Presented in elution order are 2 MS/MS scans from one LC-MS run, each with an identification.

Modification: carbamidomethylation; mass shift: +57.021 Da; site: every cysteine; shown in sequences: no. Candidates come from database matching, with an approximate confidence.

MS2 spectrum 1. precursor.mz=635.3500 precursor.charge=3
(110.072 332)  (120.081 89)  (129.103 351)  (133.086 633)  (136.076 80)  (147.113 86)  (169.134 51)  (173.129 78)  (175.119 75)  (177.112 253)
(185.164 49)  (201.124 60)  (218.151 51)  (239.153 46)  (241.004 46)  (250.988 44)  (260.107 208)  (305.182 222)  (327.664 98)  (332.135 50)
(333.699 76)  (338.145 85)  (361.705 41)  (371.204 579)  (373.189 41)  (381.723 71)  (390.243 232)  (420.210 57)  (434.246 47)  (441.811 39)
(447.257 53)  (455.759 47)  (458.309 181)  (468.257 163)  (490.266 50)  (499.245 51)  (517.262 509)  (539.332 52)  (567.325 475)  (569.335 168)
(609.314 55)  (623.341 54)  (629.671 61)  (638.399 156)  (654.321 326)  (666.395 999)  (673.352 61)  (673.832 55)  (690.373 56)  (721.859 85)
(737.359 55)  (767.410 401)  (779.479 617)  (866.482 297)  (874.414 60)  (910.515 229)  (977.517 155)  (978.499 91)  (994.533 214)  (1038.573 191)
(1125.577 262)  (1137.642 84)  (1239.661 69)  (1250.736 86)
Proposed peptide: RVDPVVIMQVIHPDGTK - 99%
Modifications: none; Molecular formula: C84H142N24O24S; Calculated mass: 1903.0350 Da; Error: -3.6 ppm; Backbone bonds with an ion: 13 of 16; Source protein: NAD-capped RNA hydrolase NUDT12 (NUDT12, Q9BQG2); Position in protein: 320-336; Species: Homo sapiens
Marked peaks: immonium H 110.07; y1-H2O 129.10; y1 147.11; b2-NH3 239.15; int(MQ) 260.11; y3 305.18; y6^2 327.66; b6^2 333.70; b3 371.20; int(IMQ) 373.19; b7^2 390.24; y4 420.21; b8^2 455.76; b4 468.26; y5 517.26; a5 539.33; b5 567.33; parent-NH3^3 629.67; a6 638.40; y6 654.32; b6 666.40; y7 767.41; b7 779.48; y8 866.48; b8 910.52; y9 994.53; b9 1038.57; y10 1125.58; b10 1137.64; b11 1250.74

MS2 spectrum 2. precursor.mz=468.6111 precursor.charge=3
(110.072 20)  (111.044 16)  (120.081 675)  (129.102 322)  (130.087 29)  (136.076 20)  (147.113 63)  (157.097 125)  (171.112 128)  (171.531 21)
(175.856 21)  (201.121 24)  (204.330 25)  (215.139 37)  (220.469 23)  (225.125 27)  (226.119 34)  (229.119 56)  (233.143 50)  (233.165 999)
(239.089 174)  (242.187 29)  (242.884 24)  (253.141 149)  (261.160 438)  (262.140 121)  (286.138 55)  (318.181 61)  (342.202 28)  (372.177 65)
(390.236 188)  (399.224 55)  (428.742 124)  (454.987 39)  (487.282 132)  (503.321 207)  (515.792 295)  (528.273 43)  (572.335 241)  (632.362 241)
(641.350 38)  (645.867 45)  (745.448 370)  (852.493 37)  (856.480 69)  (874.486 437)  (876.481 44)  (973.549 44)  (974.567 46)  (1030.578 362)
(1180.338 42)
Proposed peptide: IFLGVELEIKDK - 99%
Modifications: none; Molecular formula: C66H110N14O19; Calculated mass: 1402.8072 Da; Error: +3.1 ppm; Backbone bonds with an ion: 11 of 11; Source protein: NAD-capped RNA hydrolase NUDT12 (NUDT12, Q9BQG2); Position in protein: 197-208; Species: Homo sapiens
Marked peaks: immonium F 120.08; y1-H2O 129.10; y1-NH3 130.09; y1 147.11; int(GV) 157.10; int(LG) 171.11; int(VE-CO) 201.12; int(VE) 229.12; a2 233.17; int(IK) 242.19; b2 261.16; y2 262.14; int(GVE) 286.14; int(FLG) 318.18; int(VEL) 342.20; int(ELE) 372.18; y3 390.24; int(LGVE) 399.22; y7-H2O^2 428.74; y8^2 487.28; y4 503.32; y9^2 515.79; y10^2 572.34; y5 632.36; y11^2 645.87; y6 745.45; y7-H2O 856.48; y7 874.49; y8 973.55; y9 1030.58

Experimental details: The origin of the sample is Homo sapiens. These are HCD spectra.